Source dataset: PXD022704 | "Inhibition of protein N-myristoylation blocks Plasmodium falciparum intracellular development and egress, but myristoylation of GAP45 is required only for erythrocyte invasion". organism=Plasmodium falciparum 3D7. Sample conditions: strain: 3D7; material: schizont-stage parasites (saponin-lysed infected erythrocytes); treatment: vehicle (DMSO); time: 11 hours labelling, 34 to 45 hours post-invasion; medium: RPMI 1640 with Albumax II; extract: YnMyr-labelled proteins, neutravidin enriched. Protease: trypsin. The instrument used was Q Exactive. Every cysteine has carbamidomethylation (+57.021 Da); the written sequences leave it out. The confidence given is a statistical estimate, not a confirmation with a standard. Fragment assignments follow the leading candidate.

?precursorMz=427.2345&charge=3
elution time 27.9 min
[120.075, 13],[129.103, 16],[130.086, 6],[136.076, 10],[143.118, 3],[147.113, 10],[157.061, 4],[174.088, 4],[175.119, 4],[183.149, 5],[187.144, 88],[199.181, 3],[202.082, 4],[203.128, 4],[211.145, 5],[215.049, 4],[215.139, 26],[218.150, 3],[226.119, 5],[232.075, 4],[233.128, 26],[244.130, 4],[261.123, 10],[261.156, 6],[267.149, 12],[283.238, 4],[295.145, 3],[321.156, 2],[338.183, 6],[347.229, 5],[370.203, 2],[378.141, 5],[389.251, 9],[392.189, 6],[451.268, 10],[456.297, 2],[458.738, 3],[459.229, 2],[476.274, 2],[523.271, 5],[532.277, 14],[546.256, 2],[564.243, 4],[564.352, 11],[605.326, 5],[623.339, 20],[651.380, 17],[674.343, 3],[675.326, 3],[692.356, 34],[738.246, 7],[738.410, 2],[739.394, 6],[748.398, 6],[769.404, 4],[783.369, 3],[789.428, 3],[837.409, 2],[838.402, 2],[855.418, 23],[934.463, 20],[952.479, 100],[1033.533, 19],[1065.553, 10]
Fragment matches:
147.113: y1 +K
261.156: y2 +N
389.251: y3 +K
605.326: y5 +TD
692.356: y6 +S
855.418: y7 +Y
952.479: y8 +P
1065.553: y9 +I
215.139: b2 +TI
129.103: y1-H2O
130.086: y1-NH3
244.130: y2-NH3
674.343: y6-H2O
675.326: y6-NH3
837.409: y7-H2O
838.402: y7-NH3
934.463: y8-H2O
187.144: a2
183.149: internal IP-CO
211.145: internal IP
233.128: internal PY-CO
261.123: internal PY
136.076: Imm-Y
Putative peptide: TIIPYSTDKNK
Estimated probability: 0.99
Other contenders: n/a
Mods: none
Elemental formula: C57H94N14O19
Monoisotopic mass: 1278.6820 Da
Share of listed intensity explained: 64%
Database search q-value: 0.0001
Species: Plasmodium falciparum
Precursor neutral mass: 1278.682 Da
Order taken from the database: T1-I2, T7-D8